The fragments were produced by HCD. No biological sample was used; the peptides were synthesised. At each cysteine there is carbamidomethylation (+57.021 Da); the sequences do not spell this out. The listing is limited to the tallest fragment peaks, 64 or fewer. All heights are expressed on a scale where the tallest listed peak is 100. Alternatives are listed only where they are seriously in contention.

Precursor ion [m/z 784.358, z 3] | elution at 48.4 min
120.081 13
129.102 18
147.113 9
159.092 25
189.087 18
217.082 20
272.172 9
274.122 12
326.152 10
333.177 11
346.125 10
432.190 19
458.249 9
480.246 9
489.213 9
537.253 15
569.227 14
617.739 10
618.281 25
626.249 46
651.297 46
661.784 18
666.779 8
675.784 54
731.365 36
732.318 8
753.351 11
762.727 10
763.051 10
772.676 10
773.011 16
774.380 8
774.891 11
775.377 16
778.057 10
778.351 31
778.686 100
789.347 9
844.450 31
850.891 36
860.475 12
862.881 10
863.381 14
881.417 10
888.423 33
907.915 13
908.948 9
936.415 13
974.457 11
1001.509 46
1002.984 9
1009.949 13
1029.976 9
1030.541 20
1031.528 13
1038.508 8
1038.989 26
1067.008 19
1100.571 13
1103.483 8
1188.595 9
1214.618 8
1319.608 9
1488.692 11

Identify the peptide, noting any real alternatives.
ERNHNPDNCNVLNFFFADK - 99%

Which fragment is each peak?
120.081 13 F immonium
129.102 18 y1-H2O
147.113 9 y1
159.092 25 ?
189.087 18 ?
217.082 20 ?
272.172 9 ?
274.122 12 ?
326.152 10 b5++
333.177 11 y3
346.125 10 ?
432.190 19 b7++
458.249 9 ?
480.246 9 y4
489.213 9 b8++
537.253 15 b4
569.227 14 b9++
617.739 10 b10-NH3++
618.281 25 ?
626.249 46 b10++
651.297 46 b5
661.784 18 ?
666.779 8 b11-H2O++
675.784 54 b11++
731.365 36 ?
732.318 8 b12++
753.351 11 ?
762.727 10 ?
763.051 10 ?
772.676 10 ?
773.011 16 ?
774.380 8 y6
774.891 11 ?
775.377 16 ?
778.057 10 ?
778.351 31 parent-H2O+++
778.686 100 parent-NH3+++
789.347 9 b13++
844.450 31 ?
850.891 36 y14++
860.475 12 ?
862.881 10 b14++
863.381 14 b7
881.417 10 ?
888.423 33 y7
907.915 13 y15++
908.948 9 ?
936.415 13 b15++
974.457 11 ?
1001.509 46 y8
1002.984 9 ?
1009.949 13 b16++
1029.976 9 ?
1030.541 20 ?
1031.528 13 ?
1038.508 8 ?
1038.989 26 ?
1067.008 19 ?
1100.571 13 y9
1103.483 8 ?
1188.595 9 ?
1214.618 8 y10
1319.608 9 ?
1488.692 11 y12

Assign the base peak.
The peak at m/z 778.686 comes from parent-NH3+++, that is, the whole peptide after loss of ammonia.

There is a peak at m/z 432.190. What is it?
m/z 432.190, ion b7++, the first 7 residues (ERNHNPD), charge 2+.